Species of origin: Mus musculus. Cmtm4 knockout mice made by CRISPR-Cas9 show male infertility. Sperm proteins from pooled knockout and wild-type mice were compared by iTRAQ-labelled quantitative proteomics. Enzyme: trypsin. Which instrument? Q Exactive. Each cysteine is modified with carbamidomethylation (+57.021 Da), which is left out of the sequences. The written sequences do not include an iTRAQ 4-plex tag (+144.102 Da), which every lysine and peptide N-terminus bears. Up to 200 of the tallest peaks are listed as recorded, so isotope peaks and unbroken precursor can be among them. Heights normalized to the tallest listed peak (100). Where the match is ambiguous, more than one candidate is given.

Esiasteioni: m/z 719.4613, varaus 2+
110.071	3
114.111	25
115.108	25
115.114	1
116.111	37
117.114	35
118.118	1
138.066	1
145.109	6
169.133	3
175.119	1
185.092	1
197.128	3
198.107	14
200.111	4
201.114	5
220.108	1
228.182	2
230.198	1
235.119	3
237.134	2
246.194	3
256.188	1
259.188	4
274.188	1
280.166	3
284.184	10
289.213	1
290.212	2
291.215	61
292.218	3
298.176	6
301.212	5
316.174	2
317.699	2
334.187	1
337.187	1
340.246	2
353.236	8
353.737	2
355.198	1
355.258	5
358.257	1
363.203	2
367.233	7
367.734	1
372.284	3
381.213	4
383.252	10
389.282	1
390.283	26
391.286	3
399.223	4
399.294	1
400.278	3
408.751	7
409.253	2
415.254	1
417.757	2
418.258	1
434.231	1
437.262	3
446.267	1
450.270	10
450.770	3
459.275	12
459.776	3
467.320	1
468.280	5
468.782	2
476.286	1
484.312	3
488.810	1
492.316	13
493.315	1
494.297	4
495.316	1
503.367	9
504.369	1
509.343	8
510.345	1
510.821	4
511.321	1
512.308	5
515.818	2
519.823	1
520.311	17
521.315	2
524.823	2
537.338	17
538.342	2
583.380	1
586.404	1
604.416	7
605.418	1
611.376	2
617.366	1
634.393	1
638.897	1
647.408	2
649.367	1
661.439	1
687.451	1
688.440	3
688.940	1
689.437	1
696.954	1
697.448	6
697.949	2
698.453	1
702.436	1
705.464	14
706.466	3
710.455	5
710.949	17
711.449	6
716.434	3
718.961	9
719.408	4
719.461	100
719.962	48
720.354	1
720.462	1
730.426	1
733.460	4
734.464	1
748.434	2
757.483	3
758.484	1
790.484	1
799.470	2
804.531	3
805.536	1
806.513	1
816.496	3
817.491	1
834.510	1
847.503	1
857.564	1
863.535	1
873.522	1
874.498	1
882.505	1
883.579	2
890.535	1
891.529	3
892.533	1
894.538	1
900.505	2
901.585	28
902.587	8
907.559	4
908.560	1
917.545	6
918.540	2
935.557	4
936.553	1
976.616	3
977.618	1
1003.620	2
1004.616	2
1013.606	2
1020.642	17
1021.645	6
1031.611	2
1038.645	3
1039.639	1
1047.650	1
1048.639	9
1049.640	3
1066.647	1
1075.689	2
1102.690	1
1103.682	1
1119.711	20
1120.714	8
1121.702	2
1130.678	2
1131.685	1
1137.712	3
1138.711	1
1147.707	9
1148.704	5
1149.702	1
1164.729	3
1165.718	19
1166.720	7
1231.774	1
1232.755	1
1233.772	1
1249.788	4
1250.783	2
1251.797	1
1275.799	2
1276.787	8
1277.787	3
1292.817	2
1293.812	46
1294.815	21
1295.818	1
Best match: RVHPVTTLVK (99%)
Monoisotopic mass: 1436.9071 Da
Precursor mass error: +0.7 ppm
Explained intensity: 71%
Observed mass: 1436.908 Da
Stretches of unproven order: none
Ion assignments:
719.461	precursor^2
291.215	y1
719.962	precursor^2 isotope
116.111	reporter
117.114	reporter
901.585	y7
390.283	y2
114.111	reporter
115.108	reporter
1119.711	y9-H2O
1020.642	y8-H2O
537.338	b3
520.311	b3-NH3
710.949	precursor-NH3^2
705.464	y5
459.275	b7-H2O^2
383.252	b2-NH3
1048.639	b8
1147.707	b9
503.367	y3
1120.714	y9-H2O isotope
902.587	y7 isotope
353.236	y5^2
509.343	a3
604.416	y4
367.233	b5^2
408.751	b6-H2O^2
711.449	precursor-NH3^2 isotope
298.176	int(PVT)
145.109	intact tag
917.545	b7-H2O
1021.645	y8-H2O isotope
1148.704	b9 isotope
468.280	b7^2
301.212	b1
710.455	precursor-H2O^2
512.308	int(PVTTL)
399.223	int(PVTT)
907.559	a7
510.821	y8-H2O^2
733.460	b5
935.557	b7
1038.645	y8
459.776	b7-H2O^2 isotope
400.278	b2
716.434	b5-NH3
1049.640	b8 isotope
372.284	a2
292.218	y1 isotope
1137.712	y9
706.466	y5 isotope
688.440	y5-NH3
197.128	int(PV)
804.531	y6
391.286	y2 isotope
816.496	b6-H2O
110.071	immonium H
280.166	int(PVT-H2O)
235.119	int(HP)
169.133	int(PV-CO)
1031.611	b8-NH3
417.757	b6^2
521.315	b3-NH3 isotope
538.342	b3 isotope
409.253	b6-H2O^2 isotope
883.579	y7-H2O
611.376	int(PVTTLV)
468.782	b7^2 isotope
1130.678	b9-NH3
237.134	int(VH)
524.823	b8^2
353.737	y5^2 isotope
515.818	b8-H2O^2
720.462	precursor^2 2nd isotope
511.321	y8-H2O^2 isotope
1138.711	y9 isotope
806.513	a6
617.366	b4-NH3
936.553	b7 isotope
689.437	y5-NH3 isotope
908.560	a7 isotope
834.510	b6
605.418	y4 isotope
115.114	reporter
367.734	b5^2 isotope
634.393	b4
805.536	y6 isotope
519.823	y8^2
504.369	y3 isotope
334.187	int(VHP)
734.464	b5 isotope
1149.702	b9 2nd isotope
586.404	y4-H2O
418.258	b6^2 isotope
415.254	int(VTTL)
1131.685	b9-NH3 isotope
687.451	y5-H2O
274.188	y1-NH3
118.118	reporter isotope
510.345	a3 isotope